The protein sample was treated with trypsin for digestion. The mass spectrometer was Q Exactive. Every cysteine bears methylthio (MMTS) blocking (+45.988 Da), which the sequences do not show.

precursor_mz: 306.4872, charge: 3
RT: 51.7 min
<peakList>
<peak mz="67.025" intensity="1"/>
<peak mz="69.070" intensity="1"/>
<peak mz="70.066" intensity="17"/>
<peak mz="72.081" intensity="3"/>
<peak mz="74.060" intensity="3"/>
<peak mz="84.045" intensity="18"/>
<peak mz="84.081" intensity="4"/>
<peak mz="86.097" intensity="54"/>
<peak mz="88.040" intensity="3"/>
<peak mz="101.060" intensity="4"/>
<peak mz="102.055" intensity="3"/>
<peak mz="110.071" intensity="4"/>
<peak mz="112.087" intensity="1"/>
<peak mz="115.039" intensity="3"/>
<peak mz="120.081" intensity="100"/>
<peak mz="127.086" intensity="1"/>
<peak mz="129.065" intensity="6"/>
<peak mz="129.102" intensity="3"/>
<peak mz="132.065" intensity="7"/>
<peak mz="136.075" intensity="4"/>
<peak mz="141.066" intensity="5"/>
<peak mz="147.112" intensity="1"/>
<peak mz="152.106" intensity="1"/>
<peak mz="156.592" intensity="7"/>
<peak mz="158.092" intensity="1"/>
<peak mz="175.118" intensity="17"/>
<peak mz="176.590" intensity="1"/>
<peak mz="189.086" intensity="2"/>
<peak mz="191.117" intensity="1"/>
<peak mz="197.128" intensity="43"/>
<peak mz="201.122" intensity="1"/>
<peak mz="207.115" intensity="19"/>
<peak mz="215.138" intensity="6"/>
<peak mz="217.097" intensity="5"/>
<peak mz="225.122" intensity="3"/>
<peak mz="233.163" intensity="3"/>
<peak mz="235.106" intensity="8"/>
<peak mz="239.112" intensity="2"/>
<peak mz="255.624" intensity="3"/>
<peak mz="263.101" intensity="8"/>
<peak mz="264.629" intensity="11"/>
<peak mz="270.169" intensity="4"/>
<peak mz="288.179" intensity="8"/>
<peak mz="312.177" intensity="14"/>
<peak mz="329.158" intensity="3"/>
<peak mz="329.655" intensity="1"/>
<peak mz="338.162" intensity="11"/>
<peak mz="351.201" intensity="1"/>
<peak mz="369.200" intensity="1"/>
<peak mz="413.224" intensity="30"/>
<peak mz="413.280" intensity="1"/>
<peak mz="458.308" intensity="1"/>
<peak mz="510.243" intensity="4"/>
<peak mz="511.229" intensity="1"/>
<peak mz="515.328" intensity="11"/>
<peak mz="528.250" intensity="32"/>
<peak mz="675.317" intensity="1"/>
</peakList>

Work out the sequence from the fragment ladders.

For the precursor at m/z 306.4872 in charge state 3+, the neutral mass is 916.440 Da.

The y ions, taken from the C-terminus, build up from water plus a proton (19.018):
y1 175.118: +156.100 = R
y2 312.177: +137.059 = H
y3 413.224: +101.047 = T
y4 528.250: +115.026 = D
y5 675.317: +147.067 = F
The last y ion falls 242.13 short of MH+, which corresponds to possibly E + L/I, or K + N (order not shown)

From these steps alone: <242.13>FDTHR.

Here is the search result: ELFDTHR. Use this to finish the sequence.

242.13: EL, 242.127 by calculation
The whole peptide comes to 916.440 Da, against 916.440 measured.

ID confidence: 99%
Assigned peaks: T immonium (74.060), E-18 immonium (84.045), L/I immonium (86.097), D immonium (88.040), a1 (102.055), H immonium (110.071), R-17 immonium (112.087), F immonium (120.081), y2^2+ (156.592), y1-17 (158.092), y1 (175.118), y3^2+ (207.115), a2 (215.138), b2-18 (225.122), internal FD-28 (235.106), internal TH (239.112), y4-18^2+ (255.624), internal FD (263.101), y4^2+ (264.629), y2 (312.177), y5-18^2+ (329.158), y5^2+ (338.162), y3 (413.224), y4-18 (510.243), y4-17 (511.229), y4 (528.250), y5 (675.317)